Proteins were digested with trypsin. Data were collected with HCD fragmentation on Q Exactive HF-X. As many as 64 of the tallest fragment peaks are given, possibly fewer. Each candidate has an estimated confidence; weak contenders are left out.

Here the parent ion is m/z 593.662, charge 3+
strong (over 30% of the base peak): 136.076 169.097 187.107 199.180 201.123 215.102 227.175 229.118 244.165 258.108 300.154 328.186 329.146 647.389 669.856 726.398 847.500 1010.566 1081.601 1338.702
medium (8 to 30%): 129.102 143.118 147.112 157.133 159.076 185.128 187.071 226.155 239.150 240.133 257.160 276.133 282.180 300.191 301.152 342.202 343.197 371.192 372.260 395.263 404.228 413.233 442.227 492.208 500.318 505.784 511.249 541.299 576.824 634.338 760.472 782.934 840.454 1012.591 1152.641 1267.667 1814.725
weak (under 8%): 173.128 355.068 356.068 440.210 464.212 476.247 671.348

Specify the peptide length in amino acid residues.
Residues: 16.

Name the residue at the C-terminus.
K = lysine.

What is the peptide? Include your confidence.
VDIIADAAYSIFQKPK (confidence 99%)

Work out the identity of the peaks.
b2 at 215.102, y7 at 847.500, a2 at 187.107, int. II-CO at 199.180, y8 at 1010.566, y12²⁺ at 669.856, int. ADA at 258.108, y2 at 244.165, Y immonium at 136.076, int. DI at 229.118, y5 at 647.389, b3 at 328.186, int. ADAA at 329.146, int. SI at 201.123, y13²⁺ at 726.398, y9 at 1081.601, int. IAD at 300.154, y12 at 1338.702, int. II at 227.175, y3 at 372.260, int. FQ at 276.133, y11 at 1267.667, int. AD at 187.071, y6 at 760.472, y1-H2O at 129.102, int. DII at 342.202, y10 at 1152.641, y10²⁺ at 576.824, y11²⁺ at 634.338, int. IA at 185.128, int. IADA at 371.192, y4 at 500.318, int. IA-CO at 157.133, y14²⁺ at 782.934, int. FQK at 404.228, int. QK at 257.160, y2-H2O at 226.155, y8²⁺ at 505.784, a3 at 300.191, y15²⁺ at 840.454, y1 at 147.112, y9²⁺ at 541.299, int. AD-CO at 159.076, int. SI-CO at 173.128, int. SIFQ at 476.247

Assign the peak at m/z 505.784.
Ion: y8²⁺. m/z: 505.784. Corresponds to the last 8 residues (YSIFQKPK), charge 2+.